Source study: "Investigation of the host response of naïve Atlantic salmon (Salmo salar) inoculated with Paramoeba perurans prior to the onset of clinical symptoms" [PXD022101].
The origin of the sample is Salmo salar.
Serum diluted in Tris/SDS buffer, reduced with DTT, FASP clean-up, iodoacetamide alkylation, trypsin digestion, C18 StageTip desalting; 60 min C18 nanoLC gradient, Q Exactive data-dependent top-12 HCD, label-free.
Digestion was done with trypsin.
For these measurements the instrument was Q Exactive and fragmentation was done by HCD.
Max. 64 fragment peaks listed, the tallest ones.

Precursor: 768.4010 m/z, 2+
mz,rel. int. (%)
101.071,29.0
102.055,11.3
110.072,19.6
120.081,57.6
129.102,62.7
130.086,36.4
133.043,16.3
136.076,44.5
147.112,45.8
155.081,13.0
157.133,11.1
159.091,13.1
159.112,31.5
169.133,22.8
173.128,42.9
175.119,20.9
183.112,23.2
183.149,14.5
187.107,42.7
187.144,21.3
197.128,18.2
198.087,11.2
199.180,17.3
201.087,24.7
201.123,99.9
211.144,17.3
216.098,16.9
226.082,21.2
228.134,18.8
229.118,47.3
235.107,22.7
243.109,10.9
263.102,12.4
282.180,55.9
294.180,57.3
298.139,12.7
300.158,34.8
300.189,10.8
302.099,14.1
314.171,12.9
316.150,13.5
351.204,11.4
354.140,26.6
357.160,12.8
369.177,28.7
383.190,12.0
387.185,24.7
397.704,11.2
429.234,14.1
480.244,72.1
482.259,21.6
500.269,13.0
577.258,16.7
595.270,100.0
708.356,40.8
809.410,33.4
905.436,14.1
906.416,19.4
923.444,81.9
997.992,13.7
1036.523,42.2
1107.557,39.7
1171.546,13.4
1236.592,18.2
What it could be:
- LSVEALNTLDGEFK (99%)
Modifications: none
Chemical formula: C68H110N16O24
Monoisotopic mass: 1534.7879 Da
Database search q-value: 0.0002
Protein: creatine kinase (ckm2, B5DGP0)
Position in protein: 157-170
Protein's organism: Salmo salar
Residues the ladder does not order: L1-S2, G11-E12
Labelled peaks: 102.055 immonium E, 120.081 immonium F, 129.102 y1-18, 130.086 y1-17, 147.112 y1, 159.112 int SV-28, 173.128 a2, 183.112 b2-18, 187.107 int SV, 198.087 int NT-18, 201.087 int EA, 201.123 b2, 216.098 int NT, 228.134 int LN, 229.118 int VE, 282.180 b3-18, 294.180 y2, 298.139 int SVE-18, 300.189 b3, 302.099 int DGE, 314.171 int EAL, 316.150 int SVE, 387.185 int SVEA, 429.234 b4, 480.244 y4, 482.259 b5-18, 500.269 b5, 577.258 y5-18, 595.270 y5, 708.356 y6, 809.410 y7, 905.436 y8-18, 906.416 y8-17, 923.444 y8, 1036.523 y9, 1107.557 y10, 1236.592 y11